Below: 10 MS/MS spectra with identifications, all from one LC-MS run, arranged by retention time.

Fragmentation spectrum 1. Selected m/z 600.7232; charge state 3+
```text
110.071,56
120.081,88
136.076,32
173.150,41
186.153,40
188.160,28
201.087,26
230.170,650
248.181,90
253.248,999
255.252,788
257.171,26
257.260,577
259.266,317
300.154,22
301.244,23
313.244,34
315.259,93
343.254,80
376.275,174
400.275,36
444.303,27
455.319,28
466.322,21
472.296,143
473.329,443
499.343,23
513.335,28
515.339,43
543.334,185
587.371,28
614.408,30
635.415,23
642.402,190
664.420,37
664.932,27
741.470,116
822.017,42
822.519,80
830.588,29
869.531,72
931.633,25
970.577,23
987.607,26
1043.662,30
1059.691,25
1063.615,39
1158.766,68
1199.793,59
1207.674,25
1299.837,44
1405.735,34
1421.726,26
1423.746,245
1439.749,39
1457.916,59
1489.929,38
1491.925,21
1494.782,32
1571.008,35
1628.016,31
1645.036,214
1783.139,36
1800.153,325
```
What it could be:
1. [TMT6plex]-IEAVVQTK[TMT6plex]PK[TMT6plex], probability 0.99
Theoretical neutral mass: 1799.1489 Da; Organism: Pisum sativum; Order not fixed by the main ion series: none
Matched peaks:
y1	376.275
y2	473.329
y3	830.588
y4	931.633
y4++	466.322
y5	1059.691
y6	1158.766
y8++	664.932
y9	1457.916
b1	343.254
b2	472.296
b3	543.334
b4	642.402
b5	741.470
b6	869.531
b7	970.577
b8++	664.420
y2-H2O	455.319
a1	315.259
a2	444.303
a3	515.339
a4	614.408
prec	1800.153
EAV internal	300.154
QTK[TMT6plex] internal	587.371
intact tag	230.170

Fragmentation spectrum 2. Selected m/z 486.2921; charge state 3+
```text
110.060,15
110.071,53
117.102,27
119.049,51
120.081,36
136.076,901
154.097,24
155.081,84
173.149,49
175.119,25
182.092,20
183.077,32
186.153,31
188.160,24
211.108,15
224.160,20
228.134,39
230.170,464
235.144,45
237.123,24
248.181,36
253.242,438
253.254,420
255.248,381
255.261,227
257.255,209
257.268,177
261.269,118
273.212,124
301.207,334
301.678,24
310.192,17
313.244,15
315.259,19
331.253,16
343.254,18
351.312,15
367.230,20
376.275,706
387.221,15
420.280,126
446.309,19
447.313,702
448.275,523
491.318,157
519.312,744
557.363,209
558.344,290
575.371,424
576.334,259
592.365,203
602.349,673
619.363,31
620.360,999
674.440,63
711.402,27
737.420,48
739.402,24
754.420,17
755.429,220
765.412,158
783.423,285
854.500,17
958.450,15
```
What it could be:
1. [TMT6plex]-AFATYVQAK[TMT6plex], probability 0.99
Theoretical neutral mass: 1455.8491 Da; Order not fixed by the main ion series: none
Matched peaks:
y1	376.275
y2	447.313
y2++	224.160
y3	575.371
y4	674.440
b1	301.207
b2	448.275
b3	519.312
b4	620.360
b5	783.423
y3-H2O	557.363
y3-NH3	558.344
b4-H2O	602.349
b5-H2O	765.412
a1	273.212
a2	420.280
a3	491.318
a4	592.365
a5	755.429
VQ internal	228.134
imm. F	120.081
imm. Y	136.076
intact tag	230.170

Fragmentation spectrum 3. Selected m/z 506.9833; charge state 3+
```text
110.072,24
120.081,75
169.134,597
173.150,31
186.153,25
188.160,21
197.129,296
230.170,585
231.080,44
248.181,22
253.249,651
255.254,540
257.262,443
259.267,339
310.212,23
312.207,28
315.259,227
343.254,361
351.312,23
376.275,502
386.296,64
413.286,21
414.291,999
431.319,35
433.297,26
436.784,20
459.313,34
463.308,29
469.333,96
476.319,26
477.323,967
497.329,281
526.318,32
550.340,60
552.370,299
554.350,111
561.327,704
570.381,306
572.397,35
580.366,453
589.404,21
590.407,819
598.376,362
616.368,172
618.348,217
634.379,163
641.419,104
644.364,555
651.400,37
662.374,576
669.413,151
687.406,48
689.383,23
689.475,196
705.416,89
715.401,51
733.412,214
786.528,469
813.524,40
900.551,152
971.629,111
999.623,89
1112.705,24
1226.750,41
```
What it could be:
1. [TMT6plex]-IAM[Oxidation]TAPVITK[TMT6plex], probability 0.99
Theoretical neutral mass: 1517.9257 Da; Organism: Pisum sativum; Order not fixed by the main ion series: none
Matched peaks:
y1	376.275
y2	477.323
y3	590.407
y4	689.475
y5	786.528
b1	343.254
b2	414.291
b3	561.327
b4	662.374
b5	733.412
y2-H2O	459.313
y3-H2O	572.397
b3-CH4SO	497.329
b4-CH4SO	598.376
b4-H2O	644.364
b5-CH4SO	669.413
b5-H2O	715.401
a1	315.259
a2	386.296
a4	634.379
a5	705.416
PV-CO internal	169.134
PV internal	197.129
PVI internal	310.212
intact tag	230.170
Likely co-fragmented peptide: [TMT6plex]-K[TMT6plex]PESVLNTFSSK[TMT6plex], 4+, precursor 506.81. Ions: y2 463.308, y3 550.340, b3 813.524, b4 900.551, b5 999.623, b6 1112.705, b7 1226.750

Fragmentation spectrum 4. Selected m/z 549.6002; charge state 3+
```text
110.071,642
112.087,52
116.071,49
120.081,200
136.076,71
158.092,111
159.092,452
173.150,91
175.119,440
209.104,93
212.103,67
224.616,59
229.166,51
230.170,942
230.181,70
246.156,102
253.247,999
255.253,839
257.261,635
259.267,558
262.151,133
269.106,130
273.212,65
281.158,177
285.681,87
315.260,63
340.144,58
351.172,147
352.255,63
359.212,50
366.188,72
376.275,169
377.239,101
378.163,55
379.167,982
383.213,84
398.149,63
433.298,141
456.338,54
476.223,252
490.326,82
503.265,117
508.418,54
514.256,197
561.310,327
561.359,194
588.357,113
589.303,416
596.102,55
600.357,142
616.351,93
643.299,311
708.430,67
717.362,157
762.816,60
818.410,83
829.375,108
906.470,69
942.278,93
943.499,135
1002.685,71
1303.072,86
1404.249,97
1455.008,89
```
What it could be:
1. [+229.1629]-C[+45.9877]PIQTWEMHAR, probability 0.90
Organism: Pisum sativum
Matched peaks:
y1	175.119
y2	246.156
y3	383.213
y4	514.256
y5	643.299
y6	829.375
b1	379.167
b2	476.223
b3	589.303
b4	717.362
b5	818.410
y1-NH3	158.092
y3-NH3	366.188
a1	351.172
a3	561.310
MHA internal	340.144
EMH internal	398.149
imm. H	110.071
imm. R-NH3	112.087
imm. W	159.092
intact tag	230.170

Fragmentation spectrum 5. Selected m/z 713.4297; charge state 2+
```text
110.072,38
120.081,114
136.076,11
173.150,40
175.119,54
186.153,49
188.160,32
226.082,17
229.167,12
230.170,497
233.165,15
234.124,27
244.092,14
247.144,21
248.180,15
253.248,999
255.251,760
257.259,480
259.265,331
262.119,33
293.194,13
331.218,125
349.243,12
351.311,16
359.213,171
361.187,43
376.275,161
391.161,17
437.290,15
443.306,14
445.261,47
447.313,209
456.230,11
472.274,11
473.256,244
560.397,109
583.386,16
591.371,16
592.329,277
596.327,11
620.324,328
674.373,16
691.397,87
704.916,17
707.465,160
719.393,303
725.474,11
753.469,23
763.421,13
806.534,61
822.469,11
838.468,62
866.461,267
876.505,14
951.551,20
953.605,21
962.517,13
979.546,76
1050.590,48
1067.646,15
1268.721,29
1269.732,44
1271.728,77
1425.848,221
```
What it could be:
1. [TMT6plex]-ENFVFIAK[TMT6plex], probability 0.99
Theoretical neutral mass: 1424.8433 Da; Organism: Pisum sativum; Order not fixed by the main ion series: none
Matched peaks:
y1	376.275
y2	447.313
y3	560.397
y4	707.465
y5	806.534
y6	953.605
y7	1067.646
b1	359.213
b2	473.256
b3	620.324
b4	719.393
b5	866.461
b6	979.546
b7	1050.590
b2-NH3	456.230
b6-NH3	962.517
a1	331.218
a2	445.261
a3	592.329
a4	691.397
a5	838.468
a6	951.551
prec-NH3++	704.916
prec	1425.848
NFV internal	361.187
imm. F	120.081
intact tag	230.170

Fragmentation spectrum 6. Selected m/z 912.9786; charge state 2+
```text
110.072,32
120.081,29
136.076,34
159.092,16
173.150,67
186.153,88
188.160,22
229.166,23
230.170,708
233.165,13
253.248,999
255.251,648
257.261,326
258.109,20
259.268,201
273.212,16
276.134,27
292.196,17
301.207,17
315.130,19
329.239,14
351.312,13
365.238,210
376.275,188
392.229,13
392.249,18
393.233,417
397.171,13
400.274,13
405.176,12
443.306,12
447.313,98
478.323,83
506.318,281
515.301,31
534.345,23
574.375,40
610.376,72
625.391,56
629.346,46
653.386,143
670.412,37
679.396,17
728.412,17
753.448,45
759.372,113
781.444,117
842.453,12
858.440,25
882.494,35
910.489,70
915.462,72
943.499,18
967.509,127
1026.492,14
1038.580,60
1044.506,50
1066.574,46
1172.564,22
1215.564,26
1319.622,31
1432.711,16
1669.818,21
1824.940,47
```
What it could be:
1. [+229.1629]-YLFQEGVC[+45.9877]YAK[+229.1629], probability 0.90
Matched peaks:
y1	376.275
y2	447.313
y3	610.376
y4	759.372
y5	858.440
y6	915.462
y7	1044.506
y8	1172.564
y9	1319.622
y10	1432.711
b1	393.233
b2	506.318
b3	653.386
b4	781.444
b5	910.489
b6	967.509
b7	1066.574
b8	1215.564
y7-H2O	1026.492
a1	365.238
a2	478.323
a3	625.391
a4	753.448
a5	882.494
a7	1038.580
prec	1824.940
QEG internal	315.130
FQE internal	405.176
imm. F	120.081
imm. Y	136.076
intact tag	230.170
Likely co-fragmented peptide: [TMT6plex]-AVDNVNTIIAPALIGK[TMT6plex]DPTK[TMT6plex], 3+, precursor 913.22. Ions: b2 400.274, b3 515.301, y3 574.375, b4 629.346, b5 728.412, b6 842.453, b7 943.499

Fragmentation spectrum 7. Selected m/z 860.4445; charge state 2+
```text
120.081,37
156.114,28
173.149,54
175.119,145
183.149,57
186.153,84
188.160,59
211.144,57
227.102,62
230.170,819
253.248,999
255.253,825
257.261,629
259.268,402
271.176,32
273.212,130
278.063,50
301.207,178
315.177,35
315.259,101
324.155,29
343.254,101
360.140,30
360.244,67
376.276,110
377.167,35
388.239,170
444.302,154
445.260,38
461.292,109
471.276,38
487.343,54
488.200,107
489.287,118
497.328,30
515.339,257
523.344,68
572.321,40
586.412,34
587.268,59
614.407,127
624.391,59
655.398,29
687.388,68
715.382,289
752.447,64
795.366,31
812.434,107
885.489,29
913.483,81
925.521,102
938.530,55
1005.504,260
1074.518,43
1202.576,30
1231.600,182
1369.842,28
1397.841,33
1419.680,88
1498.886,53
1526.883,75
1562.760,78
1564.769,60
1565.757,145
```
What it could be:
1. [+229.1629]-ASTPEPLC[+45.9877]QVMLR, probability 0.90
Organism: Pisum sativum
Matched peaks:
y1	175.119
y6	795.366
y8	1005.504
y10	1231.600
y12	1419.680
b1	301.207
b2	388.239
b3	489.287
b5	715.382
b6	812.434
b7	925.521
b8	1074.518
b9	1202.576
y2-NH3	271.176
b3-H2O	471.276
a1	273.212
a2	360.244
a3	461.292
a5	687.388
PEP internal	324.155
PLC[+45.9877] internal	360.140
PLC[+45.9877]Q internal	488.200
PLC[+45.9877]QV internal	587.268
intact tag	230.170
Likely co-fragmented peptide: [TMT6plex]-ITAVPAK[TMT6plex]EEEIWGATFK[TMT6plex], 3+, precursor 859.84. Ions: y1 376.276, b2 444.302, b3 515.339, y2 523.344, b4 614.407, y3 624.391, y5 752.447, y6 938.530, b9 1397.841, b10 1526.883

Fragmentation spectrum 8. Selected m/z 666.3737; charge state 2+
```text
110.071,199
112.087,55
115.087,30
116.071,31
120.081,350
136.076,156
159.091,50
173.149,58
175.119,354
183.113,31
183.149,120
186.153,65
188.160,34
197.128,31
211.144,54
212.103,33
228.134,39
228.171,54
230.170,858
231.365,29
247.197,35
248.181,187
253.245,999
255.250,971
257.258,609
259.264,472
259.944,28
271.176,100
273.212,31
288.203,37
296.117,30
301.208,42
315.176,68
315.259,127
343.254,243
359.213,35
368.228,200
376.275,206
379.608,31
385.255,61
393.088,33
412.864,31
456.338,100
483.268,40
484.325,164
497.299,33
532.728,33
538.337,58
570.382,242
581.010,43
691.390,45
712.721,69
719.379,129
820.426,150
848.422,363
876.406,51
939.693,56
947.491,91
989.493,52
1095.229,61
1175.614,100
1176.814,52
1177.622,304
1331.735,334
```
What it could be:
1. [+229.1629]-LLNC[+45.9877]EVPLR, probability 0.90
Matched peaks:
y1	175.119
y2	288.203
y3	385.255
y4	484.325
y7	876.406
y8	989.493
b1	343.254
b2	456.338
b3	570.382
b4	719.379
b5	848.422
b6	947.491
y2-NH3	271.176
y3-NH3	368.228
a1	315.259
a5	820.426
prec	1331.735
NC[+45.9877]E internal	393.088
imm. R-NH3	112.087
intact tag	230.170

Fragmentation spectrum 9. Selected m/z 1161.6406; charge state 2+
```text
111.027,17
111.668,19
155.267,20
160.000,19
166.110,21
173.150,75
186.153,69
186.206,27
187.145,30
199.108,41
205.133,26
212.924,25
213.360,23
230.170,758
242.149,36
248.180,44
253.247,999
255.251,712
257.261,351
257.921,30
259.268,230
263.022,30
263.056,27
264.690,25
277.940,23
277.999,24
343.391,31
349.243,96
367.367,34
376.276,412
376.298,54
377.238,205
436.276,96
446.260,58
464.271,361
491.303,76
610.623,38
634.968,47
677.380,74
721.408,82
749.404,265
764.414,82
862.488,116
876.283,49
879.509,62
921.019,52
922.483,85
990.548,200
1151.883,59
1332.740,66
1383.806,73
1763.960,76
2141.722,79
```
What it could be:
1. [TMT6plex]-FSPSTLQPTIVSASWDK[TMT6plex], probability 0.99
Theoretical neutral mass: 2321.2673 Da; Organism: Pisum sativum; Order not fixed by the main ion series: P3-T5, P8-V11, S12-A13
Matched peaks:
y1	376.276
y2	491.303
y3	677.380
y4	764.414
y6	922.483
y10	1332.740
b1	377.238
b2	464.271
b5	749.404
b6	862.488
b7	990.548
b2-H2O	446.260
a1	349.243
a2	436.276
a5	721.408
intact tag	230.170

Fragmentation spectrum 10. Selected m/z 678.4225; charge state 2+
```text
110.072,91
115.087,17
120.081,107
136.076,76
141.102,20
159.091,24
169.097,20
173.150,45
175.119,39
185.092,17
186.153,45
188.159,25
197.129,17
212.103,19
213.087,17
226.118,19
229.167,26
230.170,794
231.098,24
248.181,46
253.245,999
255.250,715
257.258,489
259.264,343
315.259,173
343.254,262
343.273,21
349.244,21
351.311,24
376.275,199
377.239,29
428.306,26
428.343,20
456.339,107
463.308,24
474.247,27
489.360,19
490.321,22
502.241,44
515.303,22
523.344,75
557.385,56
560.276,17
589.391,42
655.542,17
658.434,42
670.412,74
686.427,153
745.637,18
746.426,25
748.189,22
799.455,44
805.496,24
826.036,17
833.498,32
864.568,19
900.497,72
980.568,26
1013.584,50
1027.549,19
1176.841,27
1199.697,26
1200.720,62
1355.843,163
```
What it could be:
1. [TMT6plex]-ILTEFFK[TMT6plex], probability 0.99
Theoretical neutral mass: 1354.8266 Da; Order not fixed by the main ion series: none
Matched peaks:
y1	376.275
y2	523.344
y3	670.412
y4	799.455
y5	900.497
y6	1013.584
b1	343.254
b2	456.339
b3	557.385
b4	686.427
b5	833.498
b6	980.568
a1	315.259
a2	428.343
a4	658.434
a5	805.496
imm. F	120.081
intact tag	230.170

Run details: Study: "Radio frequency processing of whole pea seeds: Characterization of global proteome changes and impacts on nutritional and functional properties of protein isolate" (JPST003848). The sample originates from Lathyrus oleraceus subsp. oleraceus. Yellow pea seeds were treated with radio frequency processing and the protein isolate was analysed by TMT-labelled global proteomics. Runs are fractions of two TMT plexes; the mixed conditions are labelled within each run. Sample conditions: material: seed protein isolate. The proteins underwent trypsin digestion. The peptides were measured on Q Exactive.